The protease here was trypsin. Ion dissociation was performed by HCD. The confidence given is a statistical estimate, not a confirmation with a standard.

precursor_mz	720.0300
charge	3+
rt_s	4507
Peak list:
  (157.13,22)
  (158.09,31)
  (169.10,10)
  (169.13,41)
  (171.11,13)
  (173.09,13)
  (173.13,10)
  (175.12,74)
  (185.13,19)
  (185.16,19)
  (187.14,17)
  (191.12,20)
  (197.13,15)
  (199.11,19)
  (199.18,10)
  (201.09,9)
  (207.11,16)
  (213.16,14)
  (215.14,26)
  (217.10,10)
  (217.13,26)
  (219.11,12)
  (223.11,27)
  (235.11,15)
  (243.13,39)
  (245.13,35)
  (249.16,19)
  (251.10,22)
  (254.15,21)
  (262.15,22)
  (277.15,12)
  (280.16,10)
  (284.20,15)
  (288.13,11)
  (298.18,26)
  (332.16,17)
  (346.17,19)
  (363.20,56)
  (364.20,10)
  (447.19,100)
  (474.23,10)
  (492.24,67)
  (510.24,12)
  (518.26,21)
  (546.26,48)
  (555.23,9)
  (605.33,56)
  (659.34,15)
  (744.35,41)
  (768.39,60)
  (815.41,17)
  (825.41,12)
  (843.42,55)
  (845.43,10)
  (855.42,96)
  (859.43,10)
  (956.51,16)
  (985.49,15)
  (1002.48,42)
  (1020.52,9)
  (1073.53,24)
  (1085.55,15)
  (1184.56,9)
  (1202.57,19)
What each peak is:
175.12 y1 +R
262.15 y2 +S
363.20 y3 +T
492.24 y4 +E
605.33 y5 +L
768.39 y6 +Y
855.42 y7 +S
1002.48 y8 +F
1073.53 y9 +A
1202.57 y10 +E
199.11 b2 +TP
298.18 b3 +V
744.35 b7
843.42 b8 +V
956.51 b9 +I
1085.55 b10 +E
158.09 y1-NH3
245.13 y2-NH3
346.17 y3-NH3
474.23 y4-H2O
1184.56 y10-H2O
280.16 b3-H2O
825.41 b8-H2O
171.11 a2
169.13 int(PV-CO)
173.09 int(EA-CO)
185.16 int(VI-CO)
191.12 int(AF-CO)
197.13 int(PV)
201.09 int(EA)
207.11 int(FS-CO)
213.16 int(VI)
215.14 int(IE-CO)
217.10 int(FS-H2O)
219.11 int(AF)
223.11 int(SY-CO)
235.11 int(FS)
243.13 int(IE)
249.16 int(YL-CO)
251.10 int(SY)
277.15 int(YL)
332.16 int(PFS)
447.19 int(PFSD)
546.26 int(PFSDV)
659.34 int(PFSDVI)
Shortlist: {"TPVPFSDVIEAFSYLETSR": 0.99}
Chemical formula: C99H148N22O32 | Theoretical neutral mass: 2157.0630 Da | Precursor error: +2.4 ppm | Bond coverage: 14 of 18 | Order not fixed by the main ion series: T1-P2, P4-D7